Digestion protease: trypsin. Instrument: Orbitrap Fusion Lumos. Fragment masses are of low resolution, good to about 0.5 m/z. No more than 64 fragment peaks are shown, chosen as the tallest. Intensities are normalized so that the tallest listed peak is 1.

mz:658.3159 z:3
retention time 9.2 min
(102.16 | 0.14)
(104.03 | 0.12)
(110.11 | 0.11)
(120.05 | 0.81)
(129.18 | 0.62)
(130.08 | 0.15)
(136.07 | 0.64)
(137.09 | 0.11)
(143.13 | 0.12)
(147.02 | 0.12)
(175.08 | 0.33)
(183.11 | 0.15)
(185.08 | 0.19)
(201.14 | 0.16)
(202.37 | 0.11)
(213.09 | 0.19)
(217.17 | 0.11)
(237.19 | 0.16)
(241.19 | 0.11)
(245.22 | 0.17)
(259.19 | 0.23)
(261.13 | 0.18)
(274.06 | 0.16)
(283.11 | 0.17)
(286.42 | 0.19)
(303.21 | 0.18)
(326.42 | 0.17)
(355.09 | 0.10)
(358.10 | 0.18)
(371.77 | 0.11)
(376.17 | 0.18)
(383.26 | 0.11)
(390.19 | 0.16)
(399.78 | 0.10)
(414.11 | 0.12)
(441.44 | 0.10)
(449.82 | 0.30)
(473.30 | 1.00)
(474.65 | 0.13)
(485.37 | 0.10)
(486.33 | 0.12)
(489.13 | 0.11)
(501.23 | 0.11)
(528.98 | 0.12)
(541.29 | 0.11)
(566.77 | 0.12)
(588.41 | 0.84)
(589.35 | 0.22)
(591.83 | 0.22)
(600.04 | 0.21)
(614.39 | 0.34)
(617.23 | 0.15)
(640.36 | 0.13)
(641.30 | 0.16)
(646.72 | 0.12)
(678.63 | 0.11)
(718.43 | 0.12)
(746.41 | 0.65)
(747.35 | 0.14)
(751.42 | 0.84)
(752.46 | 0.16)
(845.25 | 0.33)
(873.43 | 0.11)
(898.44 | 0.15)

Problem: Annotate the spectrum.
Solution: y1+ +R at 175.08, y2+ +K at 303.21, y4+ +GI at 473.30, y4++ at 237.19, y5+ +D at 588.41, y6+ +Y at 751.42, y7+ +F at 898.44, y7++ at 449.82, y10++ +VDD at 614.39, y14++ at 873.43, b4+ at 486.33, b5+ +M at 617.23, b6+ +E at 746.41, M immonium at 104.03, F immonium at 120.05, Y immonium at 136.07, y5+ 13C at 589.35, b6+ 13C at 747.35, y6+ 13C at 752.46

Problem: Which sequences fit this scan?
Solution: {"KVEEMEVDDFYDGIKR": "very strong, 99%"}